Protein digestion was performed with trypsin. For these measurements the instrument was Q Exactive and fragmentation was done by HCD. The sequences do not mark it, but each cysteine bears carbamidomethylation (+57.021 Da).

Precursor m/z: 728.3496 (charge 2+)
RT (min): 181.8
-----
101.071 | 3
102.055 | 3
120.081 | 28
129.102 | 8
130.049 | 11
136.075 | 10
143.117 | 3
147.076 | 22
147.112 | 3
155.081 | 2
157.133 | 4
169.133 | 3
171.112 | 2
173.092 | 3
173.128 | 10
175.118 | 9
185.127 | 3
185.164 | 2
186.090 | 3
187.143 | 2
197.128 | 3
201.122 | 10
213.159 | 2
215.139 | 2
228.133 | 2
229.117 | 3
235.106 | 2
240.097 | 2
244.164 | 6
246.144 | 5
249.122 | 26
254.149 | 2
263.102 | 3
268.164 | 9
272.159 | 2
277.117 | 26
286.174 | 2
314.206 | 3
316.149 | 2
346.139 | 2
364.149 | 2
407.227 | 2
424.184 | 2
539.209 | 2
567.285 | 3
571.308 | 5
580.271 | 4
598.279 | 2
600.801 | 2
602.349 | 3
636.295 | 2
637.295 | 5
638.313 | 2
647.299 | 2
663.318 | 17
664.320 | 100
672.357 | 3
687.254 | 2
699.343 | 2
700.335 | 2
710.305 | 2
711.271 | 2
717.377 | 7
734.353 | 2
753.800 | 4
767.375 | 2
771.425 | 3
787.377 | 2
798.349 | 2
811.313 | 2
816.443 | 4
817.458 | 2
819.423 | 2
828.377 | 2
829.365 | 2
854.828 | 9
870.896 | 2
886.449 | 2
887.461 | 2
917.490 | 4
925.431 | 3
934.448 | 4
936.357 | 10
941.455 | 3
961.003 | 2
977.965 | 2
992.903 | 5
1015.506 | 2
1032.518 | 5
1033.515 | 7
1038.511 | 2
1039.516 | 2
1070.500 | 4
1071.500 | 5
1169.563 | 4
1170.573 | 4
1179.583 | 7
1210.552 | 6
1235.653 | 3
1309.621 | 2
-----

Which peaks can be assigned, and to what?
147.076 [y1 +Q], 246.144 [y2 +V], 602.349 [y5 +KLD], 717.377 [y6 +D], 816.443 [y7 +V], 917.490 [y8 +T], 1032.518 [y9 +D], 1179.583 [y10 +F], 277.117 [b2 +FE], 424.184 [b3 +F], 539.209 [b4 +D], 1210.552 [b10], 1309.621 [b11 +V], 130.049 [y1-NH3], 228.133 [y2-H2O], 229.117 [y2-NH3], 249.122 [a2], 316.149 [DTV internal], 346.139 [FDT-H2O internal], 364.149 [FDT internal], 101.071 [imm. Q], 102.055 [imm. E], 120.081 [imm. F]

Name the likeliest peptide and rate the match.
1. FEFDTVDKLDVQ, 99%

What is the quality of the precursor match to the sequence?
Theory gives m/z 728.3537; the error is then -5.7 ppm.

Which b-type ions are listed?
b2, b3, b4, b10 and b11.

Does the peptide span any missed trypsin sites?
Yes; the enzyme missed 1, after K8.

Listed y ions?
y1, y2, y5, y6, y7, y8, y9 and y10.